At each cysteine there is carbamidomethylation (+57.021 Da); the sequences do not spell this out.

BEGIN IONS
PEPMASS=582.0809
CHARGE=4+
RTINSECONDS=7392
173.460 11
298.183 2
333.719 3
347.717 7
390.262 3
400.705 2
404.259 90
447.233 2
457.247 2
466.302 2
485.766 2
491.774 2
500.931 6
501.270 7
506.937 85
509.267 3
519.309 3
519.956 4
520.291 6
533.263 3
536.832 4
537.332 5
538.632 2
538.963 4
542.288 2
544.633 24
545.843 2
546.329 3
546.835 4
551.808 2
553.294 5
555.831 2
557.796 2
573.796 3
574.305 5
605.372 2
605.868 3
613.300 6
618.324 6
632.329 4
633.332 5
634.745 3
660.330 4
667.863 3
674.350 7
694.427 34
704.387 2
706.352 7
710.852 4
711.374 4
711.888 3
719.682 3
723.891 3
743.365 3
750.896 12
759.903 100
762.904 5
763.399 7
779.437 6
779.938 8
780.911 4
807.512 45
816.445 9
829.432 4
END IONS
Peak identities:
447.233 y8 2+
618.324 y12 2+
667.863 y13 2+
711.374 y14 2+
759.903 y15 2+
506.937 y15 3+
816.445 y16 2+
544.633 y16 3+
298.183 b5 2+
694.427 b6
347.717 b6 2+
807.512 b7
404.259 b7 2+
573.796 y11-H2O 2+
750.896 y15-H2O 2+
536.832 b10-H2O 2+
537.332 b10-H2O 2+ M+1
First choice: VRLEPVLPSVAALSSAATMERK
How sure: 90%
Modified residues: none | Molecular formula: C101H177N29O31S | Calculated mass: 2324.2886 Da | Mass error: +2.5 ppm | Matched intensity: 70% | Bonds covered: 7 of 21 | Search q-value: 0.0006 | Protein's organism: Mus musculus | Order not fixed by the main ion series: V1-P5, A11-S14, S15-K22

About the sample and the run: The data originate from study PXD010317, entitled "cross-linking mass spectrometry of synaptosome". Sample: Mus musculus. Protease for the digest: trypsin. The mass spectrometer used was LTQ Orbitrap Elite, with CID as the fragmentation method.